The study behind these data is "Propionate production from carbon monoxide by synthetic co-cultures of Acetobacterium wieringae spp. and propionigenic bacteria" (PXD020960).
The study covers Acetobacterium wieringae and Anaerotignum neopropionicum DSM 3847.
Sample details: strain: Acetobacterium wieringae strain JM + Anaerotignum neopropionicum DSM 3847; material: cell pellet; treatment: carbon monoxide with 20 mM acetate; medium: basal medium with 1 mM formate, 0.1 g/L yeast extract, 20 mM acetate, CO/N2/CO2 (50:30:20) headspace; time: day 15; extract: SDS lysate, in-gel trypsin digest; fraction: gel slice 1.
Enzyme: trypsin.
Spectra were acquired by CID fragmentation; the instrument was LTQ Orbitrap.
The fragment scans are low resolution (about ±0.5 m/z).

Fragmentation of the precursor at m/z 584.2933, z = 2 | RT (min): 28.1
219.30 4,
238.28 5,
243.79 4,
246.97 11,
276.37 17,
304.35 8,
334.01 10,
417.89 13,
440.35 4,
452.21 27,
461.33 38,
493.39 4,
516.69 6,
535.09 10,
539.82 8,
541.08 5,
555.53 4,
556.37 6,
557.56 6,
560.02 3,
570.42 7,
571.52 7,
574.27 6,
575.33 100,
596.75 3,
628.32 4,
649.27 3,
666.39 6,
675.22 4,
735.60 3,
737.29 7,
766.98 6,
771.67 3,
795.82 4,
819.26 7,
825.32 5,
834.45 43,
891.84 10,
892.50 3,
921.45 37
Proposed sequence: VFSPAQFDTR
Confidence: 99%
Other contenders: none in contention
PTMs: none
Calculated monoisotopic mass: 1166.5720 Da
Share of listed intensity explained: 71%
Bond coverage: 6 of 9
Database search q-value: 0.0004
Source protein: R-phenyllactate dehydratase subunit alpha (fldB, A0A136WE19)
Species: Anaerotignum neopropionicum
Neutral mass: 1166.572 Da
Ions assigned:
| m/z | ion |
|---|---|
| 219.30 | a2 |
| 246.97 | b2 |
| 276.37 | y2 |
| 334.01 | b3 or y5²⁺ |
| 417.89 | y7²⁺ |
| 452.21 | y8-H2O²⁺ |
| 461.33 | y8²⁺ |
| 535.09 | y9²⁺ |
| 575.33 | precursor-H2O²⁺ |
| 649.27 | y5-NH3 |
| 666.39 | y5 |
| 737.29 | y6 |
| 834.45 | y7 |
| 892.50 | b8 |
| 921.45 | y8 |